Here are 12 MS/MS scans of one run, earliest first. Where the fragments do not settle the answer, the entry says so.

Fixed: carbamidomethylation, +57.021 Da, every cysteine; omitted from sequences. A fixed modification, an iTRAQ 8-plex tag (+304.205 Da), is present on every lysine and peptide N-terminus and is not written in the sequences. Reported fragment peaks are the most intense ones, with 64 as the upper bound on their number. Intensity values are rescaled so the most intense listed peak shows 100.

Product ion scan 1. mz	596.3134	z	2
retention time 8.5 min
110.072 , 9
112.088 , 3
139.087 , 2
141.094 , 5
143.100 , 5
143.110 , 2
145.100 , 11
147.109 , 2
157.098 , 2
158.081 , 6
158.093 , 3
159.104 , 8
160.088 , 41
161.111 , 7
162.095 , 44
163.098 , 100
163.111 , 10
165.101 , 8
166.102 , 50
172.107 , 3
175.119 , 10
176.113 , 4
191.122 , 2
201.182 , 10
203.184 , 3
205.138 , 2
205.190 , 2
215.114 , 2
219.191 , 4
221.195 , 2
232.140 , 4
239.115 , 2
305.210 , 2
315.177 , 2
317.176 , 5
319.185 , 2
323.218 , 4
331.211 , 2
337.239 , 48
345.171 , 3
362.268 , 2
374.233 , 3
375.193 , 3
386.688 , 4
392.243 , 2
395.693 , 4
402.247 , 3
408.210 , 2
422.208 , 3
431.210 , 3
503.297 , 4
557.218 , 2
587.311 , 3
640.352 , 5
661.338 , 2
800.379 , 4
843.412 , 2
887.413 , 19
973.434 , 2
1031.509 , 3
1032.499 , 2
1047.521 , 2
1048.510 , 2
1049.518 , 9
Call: SCHTAVGR (more likely than not) or SCHTGLGR (less likely)
Another sequence also explains some of the peaks.
Precursor neutral mass: 1190.612 Da
Annotation for the first candidate: y1+ (175.119); immonium H (110.072); y6+ (640.352); y5+ (503.297); y7+ (800.379); b4-H2O++ (386.688); b4++ (395.693); y2+ (232.140); y1-NH3+ (158.093); immonium R-NH3 (112.088); b5++ (431.210); prec-H2O++ (587.311); b5-H2O++ (422.208); y4+ (402.247); b1+ (392.243); y3+ (331.211); a3+ (661.338); y2-NH3+ (215.114); b5-H2O+ (843.412)

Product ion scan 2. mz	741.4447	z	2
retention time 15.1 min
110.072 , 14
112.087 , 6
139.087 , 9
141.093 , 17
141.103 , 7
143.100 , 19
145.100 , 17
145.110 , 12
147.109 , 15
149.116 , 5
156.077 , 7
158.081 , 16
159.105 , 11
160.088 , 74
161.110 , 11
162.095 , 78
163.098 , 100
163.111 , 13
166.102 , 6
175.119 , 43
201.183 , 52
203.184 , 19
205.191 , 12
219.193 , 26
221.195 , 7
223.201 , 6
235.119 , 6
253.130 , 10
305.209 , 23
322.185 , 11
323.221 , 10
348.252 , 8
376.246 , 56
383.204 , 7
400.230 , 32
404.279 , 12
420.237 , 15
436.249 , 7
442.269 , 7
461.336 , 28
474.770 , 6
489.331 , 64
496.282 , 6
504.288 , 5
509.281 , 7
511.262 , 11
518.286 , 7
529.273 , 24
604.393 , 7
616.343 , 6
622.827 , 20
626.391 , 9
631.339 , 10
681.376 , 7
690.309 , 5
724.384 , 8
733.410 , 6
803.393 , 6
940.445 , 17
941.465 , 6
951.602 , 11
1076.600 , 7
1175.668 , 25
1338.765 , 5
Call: VKDEPQR via the M+2 peak (about even)
Precursor neutral mass: 1480.875 Da (M+2 peak)
Annotation: y1+ (175.119); y3+ (400.230); y4+ (529.273); b1+ (404.279); b3+ (951.602); y4-H2O+ (511.262); y3-NH3+ (383.204); y6+ (1076.600); immonium R-NH3 (112.087)

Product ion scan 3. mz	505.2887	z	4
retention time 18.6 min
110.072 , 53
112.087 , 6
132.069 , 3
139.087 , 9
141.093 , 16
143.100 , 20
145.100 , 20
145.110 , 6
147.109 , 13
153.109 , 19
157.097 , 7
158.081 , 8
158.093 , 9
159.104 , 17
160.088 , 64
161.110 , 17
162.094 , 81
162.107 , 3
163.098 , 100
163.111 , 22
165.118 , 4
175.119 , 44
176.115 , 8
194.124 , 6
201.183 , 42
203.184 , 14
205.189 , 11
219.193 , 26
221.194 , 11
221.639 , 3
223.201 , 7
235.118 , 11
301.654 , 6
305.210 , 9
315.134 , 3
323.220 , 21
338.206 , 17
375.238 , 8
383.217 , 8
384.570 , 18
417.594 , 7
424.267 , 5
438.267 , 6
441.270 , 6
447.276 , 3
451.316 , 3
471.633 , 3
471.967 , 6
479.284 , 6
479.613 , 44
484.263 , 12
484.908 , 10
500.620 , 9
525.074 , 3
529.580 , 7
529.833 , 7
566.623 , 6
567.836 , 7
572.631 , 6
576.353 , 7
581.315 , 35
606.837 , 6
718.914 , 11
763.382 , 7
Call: RKEEVADPTAHR via the M+1 peak (highly likely)
Mods: only the fixed ones; Chemical formula: C72[13C]14H145N27[15N]2O26; Explained intensity: 36%; Bonds covered: 7 of 11; Protein match: KN motif and ankyrin repeat domain-containing protein 2 (KANK2, Q63ZY3); Organism: Homo sapiens; Precursor neutral mass: 2017.126 Da (M+1 peak)
Annotation: y4+++ (162.094); immonium H (110.072); y1+ (175.119); b7+++ (479.613); y5+ (581.315); b4+++ (384.570); y4+ (484.263); b7++ (718.914); cleaved tag (305.210); y1-NH3+ (158.093); y3+ (383.217); b4-NH3++ (567.836); b5+++ (417.594); b4++ (576.353); immonium R-NH3 (112.087); b6+++ (441.270)

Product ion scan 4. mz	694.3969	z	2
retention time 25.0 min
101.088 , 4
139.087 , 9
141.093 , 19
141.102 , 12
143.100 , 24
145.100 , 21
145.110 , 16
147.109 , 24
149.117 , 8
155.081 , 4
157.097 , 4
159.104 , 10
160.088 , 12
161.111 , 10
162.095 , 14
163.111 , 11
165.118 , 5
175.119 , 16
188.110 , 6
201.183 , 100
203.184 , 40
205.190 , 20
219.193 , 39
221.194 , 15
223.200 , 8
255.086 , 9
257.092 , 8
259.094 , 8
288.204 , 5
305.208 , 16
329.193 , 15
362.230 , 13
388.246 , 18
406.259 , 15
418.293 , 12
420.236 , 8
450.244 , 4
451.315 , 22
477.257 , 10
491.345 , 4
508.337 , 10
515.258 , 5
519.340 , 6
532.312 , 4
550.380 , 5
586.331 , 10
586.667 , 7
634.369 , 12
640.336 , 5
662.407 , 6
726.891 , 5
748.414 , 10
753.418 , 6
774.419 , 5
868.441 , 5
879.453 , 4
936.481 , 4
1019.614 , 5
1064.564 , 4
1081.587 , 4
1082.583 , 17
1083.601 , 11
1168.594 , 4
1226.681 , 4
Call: TIDNMGK via the M+1 peak (more likely than not)
Precursor neutral mass: 1386.779 Da (M+1 peak)
Annotation: y1+ (451.315); b1+ (406.259); b3+ (634.369); b4+ (748.414); y2+ (508.337); b2+ (519.340); y4+ (753.418); y5+ (868.441); b6+ (936.481); a2+ (491.345); b5+ (879.453)

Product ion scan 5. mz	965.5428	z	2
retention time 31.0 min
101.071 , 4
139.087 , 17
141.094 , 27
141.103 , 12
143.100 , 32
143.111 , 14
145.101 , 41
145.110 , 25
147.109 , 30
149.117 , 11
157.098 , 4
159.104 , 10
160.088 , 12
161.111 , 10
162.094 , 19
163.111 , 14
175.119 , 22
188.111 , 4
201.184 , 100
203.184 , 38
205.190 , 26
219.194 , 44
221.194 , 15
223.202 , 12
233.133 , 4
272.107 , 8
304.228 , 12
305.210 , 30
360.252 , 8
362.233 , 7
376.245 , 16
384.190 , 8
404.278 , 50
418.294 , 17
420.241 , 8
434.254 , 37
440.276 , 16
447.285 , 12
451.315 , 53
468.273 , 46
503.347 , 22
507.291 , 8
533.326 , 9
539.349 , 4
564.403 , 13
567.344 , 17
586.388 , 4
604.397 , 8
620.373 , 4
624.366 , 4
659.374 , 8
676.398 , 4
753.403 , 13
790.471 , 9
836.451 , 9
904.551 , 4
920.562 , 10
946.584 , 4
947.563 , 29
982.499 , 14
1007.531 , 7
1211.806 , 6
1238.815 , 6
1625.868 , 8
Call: YVGETQPTGQIK via the M+1 peak (almost certain)
Mods: only the fixed ones; Chemical formula: C72[13C]14H141N21[15N]2O26; Explained intensity: 23%; Bonds covered: 7 of 11; Protein match: Deoxynucleoside triphosphate triphosphohydrolase SAMHD1 (SAMHD1, Q9Y3Z3); Organism: Homo sapiens; Precursor neutral mass: 1929.071 Da (M+1 peak)
Annotation: y1+ (451.315); b1+ (468.273); cleaved tag (305.210); y6+ (947.563); b2+ (567.344); a1+ (440.276); b6+ (982.499); b4+ (753.403); y2+ (564.403); b5-H2O+ (836.451); immonium Q (101.071); b3+ (624.366); a2+ (539.349)

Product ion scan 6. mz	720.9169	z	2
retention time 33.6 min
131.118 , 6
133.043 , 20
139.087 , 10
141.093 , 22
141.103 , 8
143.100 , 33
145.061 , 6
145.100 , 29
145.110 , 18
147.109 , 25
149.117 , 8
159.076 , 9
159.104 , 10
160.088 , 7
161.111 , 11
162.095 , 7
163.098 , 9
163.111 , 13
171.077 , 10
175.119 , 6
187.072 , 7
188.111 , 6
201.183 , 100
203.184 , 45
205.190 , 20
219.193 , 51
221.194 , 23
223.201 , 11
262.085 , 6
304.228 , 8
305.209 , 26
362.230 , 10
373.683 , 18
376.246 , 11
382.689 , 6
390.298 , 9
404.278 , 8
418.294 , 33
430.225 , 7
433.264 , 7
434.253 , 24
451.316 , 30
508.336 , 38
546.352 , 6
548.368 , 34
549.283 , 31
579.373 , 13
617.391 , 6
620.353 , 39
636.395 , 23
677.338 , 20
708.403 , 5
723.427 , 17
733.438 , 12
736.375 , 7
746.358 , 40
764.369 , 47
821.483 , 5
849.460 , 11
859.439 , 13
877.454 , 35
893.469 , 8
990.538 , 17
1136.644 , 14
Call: ISDICPK (almost certain)
Mods: only the fixed ones; Chemical formula: C49[13C]14H109N15[15N]2O18S; Explained intensity: 19%; Bonds covered: 5 of 6; Protein match: CD9 antigen (CD9, P21926); Organism: Homo sapiens; Precursor neutral mass: 1439.819 Da
Annotation: b3+ (620.353); y2+ (548.368); b1+ (418.294); y1+ (451.316); cleaved tag (305.209); immonium C(cam) (133.043); b4+ (733.438); a1+ (390.298); b5+ (893.469); y3+ (708.403); y4+ (821.483)

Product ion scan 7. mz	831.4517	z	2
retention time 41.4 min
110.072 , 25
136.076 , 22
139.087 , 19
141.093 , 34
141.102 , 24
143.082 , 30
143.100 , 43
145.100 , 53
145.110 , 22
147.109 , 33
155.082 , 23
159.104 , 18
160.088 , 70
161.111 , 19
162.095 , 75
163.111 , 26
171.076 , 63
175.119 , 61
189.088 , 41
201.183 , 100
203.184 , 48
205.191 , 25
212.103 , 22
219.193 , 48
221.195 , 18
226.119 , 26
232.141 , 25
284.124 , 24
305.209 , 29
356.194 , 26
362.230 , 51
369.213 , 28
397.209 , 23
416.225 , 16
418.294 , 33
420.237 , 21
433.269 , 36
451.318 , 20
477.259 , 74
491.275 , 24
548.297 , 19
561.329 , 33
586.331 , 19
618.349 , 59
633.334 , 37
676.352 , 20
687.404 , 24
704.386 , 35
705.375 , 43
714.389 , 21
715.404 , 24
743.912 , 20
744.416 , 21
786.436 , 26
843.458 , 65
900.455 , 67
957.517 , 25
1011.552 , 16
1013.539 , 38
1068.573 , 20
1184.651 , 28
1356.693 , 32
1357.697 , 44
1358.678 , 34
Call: GDINPNIPYPTR via the M+1 peak (more likely than not)
Precursor neutral mass: 1660.889 Da (M+1 peak)
Annotation: b2+ (477.259); y1+ (175.119); b1+ (362.230); y5+ (633.334); b4+ (704.386); y10+ (1184.651); y3-NH3+ (356.194); y8+ (957.517); immonium Y (136.076); b7-NH3+ (1011.552)

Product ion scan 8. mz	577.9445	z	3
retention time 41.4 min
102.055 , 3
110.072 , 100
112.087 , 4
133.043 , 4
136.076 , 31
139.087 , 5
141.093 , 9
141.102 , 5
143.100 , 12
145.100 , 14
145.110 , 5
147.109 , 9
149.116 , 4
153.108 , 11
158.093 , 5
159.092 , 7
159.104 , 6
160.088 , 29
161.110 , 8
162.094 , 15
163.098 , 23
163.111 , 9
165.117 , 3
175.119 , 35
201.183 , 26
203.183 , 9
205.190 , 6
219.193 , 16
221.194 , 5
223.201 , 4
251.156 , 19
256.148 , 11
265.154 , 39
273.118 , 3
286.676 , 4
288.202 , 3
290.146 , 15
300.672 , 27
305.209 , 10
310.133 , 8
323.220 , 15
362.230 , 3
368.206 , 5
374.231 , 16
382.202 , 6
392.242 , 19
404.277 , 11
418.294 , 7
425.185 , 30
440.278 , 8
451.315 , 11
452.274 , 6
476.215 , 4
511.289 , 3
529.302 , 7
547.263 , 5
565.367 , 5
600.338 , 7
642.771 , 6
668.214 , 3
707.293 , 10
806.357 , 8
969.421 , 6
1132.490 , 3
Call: SHAYYVCAWDR (almost certain)
Mods: only the fixed ones; Chemical formula: C71[13C]7H110N21[15N]O21S; Explained intensity: 49%; Bonds covered: 9 of 10; Protein match: Myeloid-associated differentiation marker (MYADM, Q96S97); Organism: Homo sapiens; Precursor neutral mass: 1730.812 Da
Annotation: immonium H (110.072); b2++ (265.154); y1+ (175.119); immonium Y (136.076); b3++ (300.672); b1+ (392.242); y2+ (290.146); b2-H2O++ (256.148); cleaved tag (305.209); y5+ (707.293); y6+ (806.357); b3+ (600.338); b2+ (529.302); immonium W (159.092); y7+ (969.421); b4++ (382.202); y4+ (547.263); y1-NH3+ (158.093); y7-H2O++ (476.215); immonium C(cam) (133.043); immonium R-NH3 (112.087); y8+ (1132.490); b2-H2O+ (511.289); y2-NH3+ (273.118)

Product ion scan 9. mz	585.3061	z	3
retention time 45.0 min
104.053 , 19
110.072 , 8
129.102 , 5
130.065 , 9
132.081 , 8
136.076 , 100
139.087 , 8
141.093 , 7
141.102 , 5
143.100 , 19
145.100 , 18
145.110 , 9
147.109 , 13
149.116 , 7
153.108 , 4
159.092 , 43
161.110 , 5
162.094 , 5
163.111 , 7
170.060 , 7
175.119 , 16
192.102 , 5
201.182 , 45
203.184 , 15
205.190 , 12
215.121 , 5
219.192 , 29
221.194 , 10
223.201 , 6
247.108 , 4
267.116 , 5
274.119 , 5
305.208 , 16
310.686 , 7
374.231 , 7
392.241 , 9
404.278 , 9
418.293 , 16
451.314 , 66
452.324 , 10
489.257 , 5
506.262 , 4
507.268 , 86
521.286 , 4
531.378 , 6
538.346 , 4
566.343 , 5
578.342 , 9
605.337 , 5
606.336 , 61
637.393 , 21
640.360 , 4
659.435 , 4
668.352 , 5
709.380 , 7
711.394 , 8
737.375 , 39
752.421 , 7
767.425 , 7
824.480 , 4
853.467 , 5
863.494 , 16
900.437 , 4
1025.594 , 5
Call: SDVMYTDWK via the M+1 peak (almost certain)
Mods: only the fixed ones; Chemical formula: C65[13C]14H121N17[15N]2O23S; Explained intensity: 54%; Bonds covered: 8 of 8; Protein match: Alpha-1-acid glycoprotein 2 (ORM2, P19652); Organism: Homo sapiens; Precursor neutral mass: 1752.896 Da (M+1 peak)
Annotation: immonium Y (136.076); b2+ (507.268); y1+ (451.314); b3+ (606.336); immonium W (159.092); b4+ (737.375); y2+ (637.393); immonium M (104.053); cleaved tag (305.208); b1+ (392.241); a3+ (578.342); y3+ (752.421); a4+ (709.380); y2-NH3++ (310.686); y4+ (853.467); b2-H2O+ (489.257); b5+ (900.437)

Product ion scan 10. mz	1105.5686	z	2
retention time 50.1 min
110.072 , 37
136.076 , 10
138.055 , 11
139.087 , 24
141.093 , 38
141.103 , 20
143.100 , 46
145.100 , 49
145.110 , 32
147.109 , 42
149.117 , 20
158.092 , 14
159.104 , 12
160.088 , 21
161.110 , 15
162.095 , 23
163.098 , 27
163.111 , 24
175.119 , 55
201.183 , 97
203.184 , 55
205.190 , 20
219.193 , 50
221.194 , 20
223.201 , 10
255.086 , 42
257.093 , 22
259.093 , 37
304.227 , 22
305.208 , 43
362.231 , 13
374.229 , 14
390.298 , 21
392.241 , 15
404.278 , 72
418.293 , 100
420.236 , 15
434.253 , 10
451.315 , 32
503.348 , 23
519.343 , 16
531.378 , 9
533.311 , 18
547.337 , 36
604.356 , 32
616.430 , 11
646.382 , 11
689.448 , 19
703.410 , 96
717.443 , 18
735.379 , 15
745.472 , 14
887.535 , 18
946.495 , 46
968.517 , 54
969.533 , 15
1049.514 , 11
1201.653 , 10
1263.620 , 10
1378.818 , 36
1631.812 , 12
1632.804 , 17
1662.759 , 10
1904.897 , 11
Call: LEGLGSSEADQDGLASTVR via the M+1 peak (almost certain)
Mods: only the fixed ones; Chemical formula: C84[13C]7H153N26[15N]O36; Explained intensity: 27%; Bonds covered: 9 of 18; Protein match: Cytoskeleton-associated protein 4 (CKAP4, Q07065); Organism: Homo sapiens; Precursor neutral mass: 2209.123 Da (M+1 peak)
Annotation: b1+ (418.293); y7+ (703.410); y1+ (175.119); y9+ (946.495); b2+ (547.337); b3+ (604.356); a1+ (390.298); a4+ (689.448); b4+ (717.443); y5+ (533.311); a2+ (519.343); y1-NH3+ (158.092); y6+ (646.382); b10+ (1263.620)

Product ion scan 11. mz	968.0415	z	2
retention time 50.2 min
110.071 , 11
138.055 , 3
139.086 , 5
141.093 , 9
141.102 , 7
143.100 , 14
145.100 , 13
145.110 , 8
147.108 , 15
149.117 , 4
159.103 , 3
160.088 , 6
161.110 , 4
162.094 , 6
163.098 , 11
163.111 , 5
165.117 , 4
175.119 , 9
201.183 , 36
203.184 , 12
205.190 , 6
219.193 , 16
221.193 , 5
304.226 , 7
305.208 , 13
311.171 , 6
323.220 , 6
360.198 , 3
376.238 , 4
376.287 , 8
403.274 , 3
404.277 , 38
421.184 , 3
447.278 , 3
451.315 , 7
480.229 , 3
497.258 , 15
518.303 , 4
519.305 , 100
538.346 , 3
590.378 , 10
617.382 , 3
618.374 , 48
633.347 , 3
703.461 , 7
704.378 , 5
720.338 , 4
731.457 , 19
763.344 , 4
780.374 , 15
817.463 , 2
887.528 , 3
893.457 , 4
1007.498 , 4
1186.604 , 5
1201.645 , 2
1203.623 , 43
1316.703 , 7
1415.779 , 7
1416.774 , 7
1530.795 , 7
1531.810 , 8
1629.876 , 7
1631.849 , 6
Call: VDVIPVNLPGEHGQR via the M+1 peak (almost certain)
Mods: only the fixed ones; Chemical formula: C78[13C]7H140N25[15N]O25; Explained intensity: 58%; Bonds covered: 10 of 14; Protein match: Fibronectin (FN1, P02751); Organism: Homo sapiens; Precursor neutral mass: 1934.068 Da (M+1 peak)
Annotation: b2+ (519.305); b3+ (618.374); y11+ (1203.623); b1+ (404.277); b4+ (731.457); y4+ (497.258); y7+ (780.374); immonium H (110.071); a3+ (590.378); y1+ (175.119); a1+ (376.287); y14+ 13C (1531.810); y12+ (1316.703); y14+ (1530.795); y13+ 13C (1416.774); y13+ (1415.779); a4+ (703.461); internal PVN (311.171); y11-NH3+ (1186.604); y9+ (1007.498); y7-NH3+ (763.344); y8+ (893.457); internal PGEH (421.184); y3+ (360.198); y4-NH3+ (480.229)

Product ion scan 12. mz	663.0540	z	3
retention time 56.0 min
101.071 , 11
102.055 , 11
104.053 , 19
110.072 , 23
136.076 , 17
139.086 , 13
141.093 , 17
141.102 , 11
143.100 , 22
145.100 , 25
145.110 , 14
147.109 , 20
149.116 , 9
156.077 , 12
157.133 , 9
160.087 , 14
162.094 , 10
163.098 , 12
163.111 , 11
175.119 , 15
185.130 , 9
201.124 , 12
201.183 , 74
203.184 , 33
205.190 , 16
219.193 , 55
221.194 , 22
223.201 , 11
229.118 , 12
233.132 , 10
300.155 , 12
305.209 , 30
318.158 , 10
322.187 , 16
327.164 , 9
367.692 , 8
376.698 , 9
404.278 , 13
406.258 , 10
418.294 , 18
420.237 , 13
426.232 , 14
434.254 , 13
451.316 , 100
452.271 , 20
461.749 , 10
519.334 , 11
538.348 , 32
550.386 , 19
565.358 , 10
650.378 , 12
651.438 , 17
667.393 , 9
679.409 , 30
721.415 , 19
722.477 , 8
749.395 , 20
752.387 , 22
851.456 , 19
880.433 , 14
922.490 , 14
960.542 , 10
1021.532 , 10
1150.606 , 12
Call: M(+15.99)NSVVALDLAISK via the M+2 peak (almost certain)
Mods: oxidation on M1; Chemical formula: C73[13C]14H153N21[15N]2O26S; Explained intensity: 25%; Bonds covered: 8 of 12; Protein match: Nidogen-1 (NID1, P14543); Organism: Homo sapiens; Precursor neutral mass: 1986.140 Da (M+2 peak)
Annotation: y1+ (451.316); y2+ (538.348); cleaved tag (305.209); b4+ (752.387); immonium M (104.053); b5+ (851.456); y3+ (651.438); b6+ (922.490); internal ALD (300.155); b8+ (1150.606); y4+ (722.477)

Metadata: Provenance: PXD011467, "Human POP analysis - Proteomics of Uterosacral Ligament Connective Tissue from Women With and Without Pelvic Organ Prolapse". The biological source of the sample is Homo sapiens. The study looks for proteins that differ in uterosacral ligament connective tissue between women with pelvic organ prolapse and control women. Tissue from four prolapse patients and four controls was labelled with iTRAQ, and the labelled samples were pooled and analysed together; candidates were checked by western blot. Sample conditions: material: uterosacral ligament connective tissue. The proteins had been digested by trypsin. Tandem mass spectra were obtained on Q Exactive.